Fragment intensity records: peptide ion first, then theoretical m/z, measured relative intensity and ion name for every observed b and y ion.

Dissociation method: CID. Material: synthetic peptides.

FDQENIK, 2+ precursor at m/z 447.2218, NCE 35
631.341: 999 y5+
263.103: 470 b2+
746.368: 330 y6+
503.282: 270 y4+
747.331: 180 b6+
374.240: 120 y3+
391.161: 80 b3+
147.113: 60 y1+
316.174: 60 y5++
260.197: 40 y2+
520.204: 40 b4+
634.247: 30 b5+
373.688: 20 y6++

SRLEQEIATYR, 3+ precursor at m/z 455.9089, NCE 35
428.730: 999 b7++
510.267: 859 y4+
439.230: 310 y3+
372.188: 280 b6++
743.368: 280 b6+
623.351: 110 y5+
312.179: 90 y5++
464.248: 90 b8++
307.666: 70 b5++
338.182: 70 y2+
440.730: 70 y7++
514.772: 70 b9++
486.267: 50 b4+
614.326: 40 b5+
255.637: 30 y4++
752.394: 30 y6+
856.452: 30 b7+
376.701: 20 y6++
244.140: 10 b2+
357.224: 10 b3+

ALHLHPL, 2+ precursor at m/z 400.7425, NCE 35
308.682: 999 y5++
229.155: 490 y2+
572.330: 350 b5+
616.357: 180 y5+
322.187: 170 b3+
479.298: 170 y4+
365.224: 100 y6++
366.214: 60 y3+
335.195: 50 b6++
435.271: 50 b4+
185.128: 40 b2+
286.669: 10 b5++

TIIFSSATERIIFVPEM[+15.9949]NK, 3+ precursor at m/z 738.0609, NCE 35
999.522: 999 y17++
634.286: 869 y5+
880.423: 579 y7+
666.880: 559 b12++
789.948: 539 b14++
610.338: 450 b11++
942.980: 450 y16++
553.799: 310 y9++
869.446: 200 y15++
993.507: 200 y8+
1219.668: 200 b11+
720.393: 150 b7+
825.930: 110 y14++
497.257: 70 y8++
782.414: 70 y13++
696.371: 60 y11++
746.895: 60 y12++
317.647: 50 y5++
1106.591: 50 y9+
1332.752: 50 b12+
328.223: 40 b3+
631.850: 40 y10++
367.181: 30 y6++
475.292: 30 b4+
537.234: 30 y4+
215.139: 20 b2+
408.191: 20 y3+
440.715: 20 y7++
562.324: 20 b5+
649.356: 20 b6+
902.996: 20 b16++
950.483: 20 b9+
976.514: 20 b17++
1033.535: 20 b18++
1479.821: 20 b13+
1578.889: 20 b14+
261.156: 10 y2+
733.355: 10 y6+
821.440: 10 b8+
838.475: 10 b15++

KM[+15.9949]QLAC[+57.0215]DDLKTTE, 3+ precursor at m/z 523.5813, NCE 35
711.342: 999 b12++
491.213: 290 y8++
588.317: 240 b5+
478.251: 190 y4+
489.705: 190 b8++
432.191: 180 b7++
660.818: 180 b11++
821.389: 180 y7+
374.678: 160 b6++
517.280: 150 b4+
720.821: 150 y12++
546.247: 130 b9++
591.335: 130 y5+
706.362: 110 y6+
294.662: 90 b5++
249.108: 70 y2+
647.303: 70 y11++
276.138: 60 b2+
259.144: 50 b4++
748.348: 50 b6+
981.419: 50 y8+
411.198: 40 y7++
610.294: 40 b10++
863.375: 40 b7+
148.060: 30 y1+
296.171: 30 y5++
353.685: 30 y6++
404.196: 30 b3+
350.156: 20 y3+
583.274: 20 y10++
239.629: 10 y4++

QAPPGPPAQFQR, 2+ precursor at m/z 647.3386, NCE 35
548.283: 999 b6+
843.447: 30 y7+
997.521: 20 y9+
1094.574: 20 y10+
450.246: 10 y3+
578.305: 10 y4+

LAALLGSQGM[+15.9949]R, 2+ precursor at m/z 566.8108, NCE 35
651.288: 999 y6+
482.334: 490 b5+
764.372: 390 y7+
369.250: 290 b4+
594.266: 170 y5+
379.176: 130 y3+
474.750: 130 y9++
539.355: 120 b6+
256.166: 110 b3+
754.446: 90 b8+
507.234: 80 y4+
877.456: 80 y8+
439.232: 60 y8++
948.493: 50 y9+
185.128: 40 b2+
626.387: 40 b7+
958.503: 40 b10+
382.690: 30 y7++
175.119: 20 y1+
322.154: 20 y2+
510.269: 20 y10++
811.467: 20 b9+

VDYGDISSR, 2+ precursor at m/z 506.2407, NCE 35
797.379: 999 y7+
634.315: 410 y6+
399.193: 330 y7++
349.183: 320 y3+
215.103: 310 b2+
462.267: 210 y4+
577.294: 150 y5+
663.298: 140 b6+
912.406: 120 y8+
378.166: 100 b3+
550.214: 100 b5+
262.151: 60 y2+
435.187: 50 b4+
456.707: 20 y8++
750.330: 20 b7+

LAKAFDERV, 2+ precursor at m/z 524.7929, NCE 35
403.230: 999 y3+
432.732: 849 y7++
646.356: 689 b6+
736.362: 659 y6+
665.325: 460 y5+
466.253: 410 b8++
384.261: 220 b4+
468.251: 210 y8++
864.457: 150 y7+
313.223: 90 b3+
185.128: 80 b2+
518.257: 60 y4+
274.187: 50 y2+
931.500: 40 b8+
531.329: 30 b5+
775.398: 30 b7+
368.685: 20 y6++
935.495: 20 y8+

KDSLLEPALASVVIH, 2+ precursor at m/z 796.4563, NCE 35
906.541: 999 y9+
686.372: 529 b6+
1436.836: 470 b14+
1035.583: 320 y10+
1323.752: 320 b13+
557.329: 150 b5+
1148.667: 150 y11+
554.330: 130 y5+
1224.683: 120 b12+
269.161: 90 y2+
625.367: 90 y6+
967.546: 90 b9+
1038.583: 90 b10+
662.380: 70 b13++
1348.783: 70 y13+
1463.810: 60 y14+
368.229: 50 y3+
854.462: 50 b8+
244.129: 40 b2+
738.451: 40 y7+
1125.615: 40 b11+
444.245: 30 b4+
563.311: 30 b11++
612.845: 30 b12++
467.298: 20 y4+
519.795: 20 b10++
718.922: 20 b14++
809.488: 20 y8+
1261.751: 20 y12+
484.277: 10 b9++
783.425: 10 b7+

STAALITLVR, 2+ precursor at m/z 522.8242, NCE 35
601.403: 999 y5+
488.319: 809 y4+
444.245: 500 b5+
714.487: 450 y6+
387.271: 400 y3+
274.187: 380 y2+
557.329: 360 b6+
856.561: 310 y8+
658.377: 270 b7+
331.161: 240 b4+
479.308: 230 y9++
785.524: 230 y7+
870.529: 190 b9+
175.119: 180 y1+
771.461: 180 b8+
428.784: 100 y8++
189.087: 80 b2+
260.124: 80 b3+
393.266: 40 y7++
357.747: 30 y6++
301.205: 10 y5++